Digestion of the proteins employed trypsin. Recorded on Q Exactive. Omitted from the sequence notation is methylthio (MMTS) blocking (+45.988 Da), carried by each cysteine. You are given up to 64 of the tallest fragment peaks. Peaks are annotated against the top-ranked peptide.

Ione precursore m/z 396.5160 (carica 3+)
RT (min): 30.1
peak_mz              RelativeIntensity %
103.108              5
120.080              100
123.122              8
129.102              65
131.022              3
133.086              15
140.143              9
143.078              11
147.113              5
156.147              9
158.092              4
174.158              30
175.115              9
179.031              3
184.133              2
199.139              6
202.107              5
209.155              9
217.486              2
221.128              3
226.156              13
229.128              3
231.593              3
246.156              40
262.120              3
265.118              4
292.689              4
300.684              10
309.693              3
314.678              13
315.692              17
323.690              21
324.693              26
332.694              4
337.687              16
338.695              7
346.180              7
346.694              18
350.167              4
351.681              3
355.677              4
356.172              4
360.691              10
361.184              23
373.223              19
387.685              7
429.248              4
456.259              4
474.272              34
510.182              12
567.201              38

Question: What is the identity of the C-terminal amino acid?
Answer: R, arginine.

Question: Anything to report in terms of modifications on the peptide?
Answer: None.

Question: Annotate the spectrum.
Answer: y2 +AR at 246.156 | y3 +D at 361.184 | y4 +C at 510.182 | y5 +G at 567.201 | b2 +KP at 226.156 | b4 +TF at 474.272 | y1-NH3 at 158.092 | y2-NH3 at 229.128 | b4-H2O at 456.259 | Imm-F at 120.080

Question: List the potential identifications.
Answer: KPTFFGCDAR [almost certain, 99%]

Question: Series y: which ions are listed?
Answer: y2, y3, y4 and y5.